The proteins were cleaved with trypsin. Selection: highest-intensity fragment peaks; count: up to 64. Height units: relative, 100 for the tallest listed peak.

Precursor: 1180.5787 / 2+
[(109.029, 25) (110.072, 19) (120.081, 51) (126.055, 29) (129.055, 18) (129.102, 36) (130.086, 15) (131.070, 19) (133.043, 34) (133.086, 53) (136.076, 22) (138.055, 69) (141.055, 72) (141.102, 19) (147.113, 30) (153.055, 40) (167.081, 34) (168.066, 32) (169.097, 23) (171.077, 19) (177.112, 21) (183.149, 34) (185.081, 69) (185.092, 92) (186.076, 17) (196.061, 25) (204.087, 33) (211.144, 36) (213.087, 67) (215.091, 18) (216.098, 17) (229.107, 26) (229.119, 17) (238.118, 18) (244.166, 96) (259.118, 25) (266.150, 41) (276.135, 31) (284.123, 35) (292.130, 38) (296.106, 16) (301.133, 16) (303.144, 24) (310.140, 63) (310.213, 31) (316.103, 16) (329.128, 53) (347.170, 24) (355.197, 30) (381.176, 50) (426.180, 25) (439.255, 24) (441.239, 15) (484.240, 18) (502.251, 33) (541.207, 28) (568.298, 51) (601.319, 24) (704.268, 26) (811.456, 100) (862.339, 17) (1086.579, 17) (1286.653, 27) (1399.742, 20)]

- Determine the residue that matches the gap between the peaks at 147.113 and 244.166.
  That is a gap of 97.053, so it matches proline (P) (residue mass 97.053).

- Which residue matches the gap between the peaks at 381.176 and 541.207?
  The step is 160.031; cysteine (C) with carbamidomethylation has residue mass 160.031 and matches it.

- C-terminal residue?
  K = lysine.

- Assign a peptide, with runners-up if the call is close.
    DPPAC(cam)YGTVLAEFQPLVEEPK (confidence 0.99)

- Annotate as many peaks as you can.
  147.113 is y1 +K | 244.166 is y2 +P | 502.251 is y4 +EE | 601.319 is y5 +V | 811.456 is y7 +PL | 1086.579 is y9 +FQ | 1286.653 is y11 +AE | 1399.742 is y12 +L | 213.087 is b2 +DP | 310.140 is b3 +P | 381.176 is b4 +A | 541.207 is b5 +C(cam) | 704.268 is b6 +Y | 862.339 is b8 +GT | 129.102 is y1-H2O | 130.086 is y1-NH3 | 355.197 is y3-H2O | 484.240 is y4-H2O | 292.130 is b3-H2O | 185.092 is a2 | 266.150 is int PPA | 310.213 is int PLV | 329.128 is int PAC(cam) | 426.180 is int PPAC(cam) | 439.255 is int PLVE | 568.298 is int PLVEE | 120.081 is F immonium | 133.043 is C(cam) immonium | 136.076 is Y immonium

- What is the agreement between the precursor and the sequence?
  Taking 1180.5776 as the calculated m/z, the error equals +1.0 ppm.